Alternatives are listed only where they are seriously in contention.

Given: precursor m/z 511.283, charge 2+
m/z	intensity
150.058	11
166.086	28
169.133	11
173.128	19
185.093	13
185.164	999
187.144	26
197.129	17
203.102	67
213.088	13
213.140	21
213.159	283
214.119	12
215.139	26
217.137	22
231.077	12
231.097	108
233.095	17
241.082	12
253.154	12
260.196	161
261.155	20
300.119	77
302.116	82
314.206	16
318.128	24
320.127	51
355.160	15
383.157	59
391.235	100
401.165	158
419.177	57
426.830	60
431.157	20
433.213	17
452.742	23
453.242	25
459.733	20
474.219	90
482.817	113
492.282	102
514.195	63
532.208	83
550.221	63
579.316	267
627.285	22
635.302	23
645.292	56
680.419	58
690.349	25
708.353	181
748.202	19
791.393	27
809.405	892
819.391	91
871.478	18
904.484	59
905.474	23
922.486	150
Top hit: VLTESTMLK (confidence 99%)
Modifications: none
Chemical formula: C44H80N10O15S
Theoretical neutral mass: 1020.5525 Da
Share of listed intensity explained: 75%
Bond coverage: 7 of 8
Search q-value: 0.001
Precursor neutral mass: 1020.551 Da
Annotated peaks: {"185.164": "a2", "187.144": "int LT-28", "197.129": "int LT-18", "203.102": "int TE-28", "213.159": "b2", "215.139": "int LT", "231.097": "int TE", "233.095": "int TM", "260.196": "y2", "300.119": "int TES-18", "302.116": "int STM-18", "314.206": "b3", "318.128": "int TES", "320.127": "int STM", "391.235": "y3", "419.177": "int TEST", "433.213": "int STML", "452.742": "y8-18^2", "453.242": "y8-18^2 isotope", "492.282": "y4", "579.316": "y5", "690.349": "y6-18", "708.353": "y6", "791.393": "y7-18", "809.405": "y7", "904.484": "y8-18", "922.486": "y8"}

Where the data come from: Recorded for this sample: organism: Trichodesmium; material: colonies of mixed morphology; setting: open ocean surface, subtropical Atlantic; extract: SDS protein extract, tryptic digest. Proteolysis was carried out with trypsin. Acquisition instrument: Q Exactive HF.